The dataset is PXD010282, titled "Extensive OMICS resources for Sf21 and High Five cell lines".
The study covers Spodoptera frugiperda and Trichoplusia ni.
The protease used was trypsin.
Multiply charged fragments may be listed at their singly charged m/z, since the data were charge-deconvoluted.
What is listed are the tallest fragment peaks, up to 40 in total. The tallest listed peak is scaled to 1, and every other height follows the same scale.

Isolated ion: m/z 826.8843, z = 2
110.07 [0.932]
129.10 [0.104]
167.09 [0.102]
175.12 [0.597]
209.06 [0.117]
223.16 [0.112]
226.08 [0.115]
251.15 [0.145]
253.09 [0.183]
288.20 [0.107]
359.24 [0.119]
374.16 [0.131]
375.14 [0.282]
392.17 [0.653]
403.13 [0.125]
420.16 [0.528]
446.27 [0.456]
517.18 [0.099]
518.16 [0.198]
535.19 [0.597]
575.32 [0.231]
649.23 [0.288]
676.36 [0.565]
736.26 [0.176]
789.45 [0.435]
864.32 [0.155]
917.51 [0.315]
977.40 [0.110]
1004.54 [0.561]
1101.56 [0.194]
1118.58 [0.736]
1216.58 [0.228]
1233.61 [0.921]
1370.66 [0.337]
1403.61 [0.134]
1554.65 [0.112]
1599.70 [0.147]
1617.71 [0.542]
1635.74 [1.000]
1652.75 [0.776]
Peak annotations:
  110.07 immonium H
  175.12 y1
  209.06 b2-NH3
  226.08 b2
  253.09 internal HD
  288.20 y2
  359.24 y3
  392.17 a4
  403.13 b4-NH3
  420.16 b4
  446.27 y4
  517.18 b5-H2O
  518.16 b5-NH3
  535.19 b5
  575.32 y5
  649.23 b6
  676.36 y6
  736.26 b7
  789.45 y7
  864.32 b8
  917.51 y8
  977.40 b9
  1004.54 y9
  1101.56 y10-NH3
  1118.58 y10
  1216.58 y11-NH3
  1233.61 y11
  1370.66 y12
  1652.75 parent
Leading candidate: [Gln->pyro-Glu]-QNGHDNSQLTESALR
Confidence: secure, 99%
Mods: cyclisation to pyroglutamate on the N-terminus
Monoisotopic mass: 1651.7550 Da
Share of listed intensity explained: 79%
Cleavages seen: 13 of 14
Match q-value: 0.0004
Precursor neutral mass: 1651.754 Da
Residues whose order the peaks leave open: Q1-N2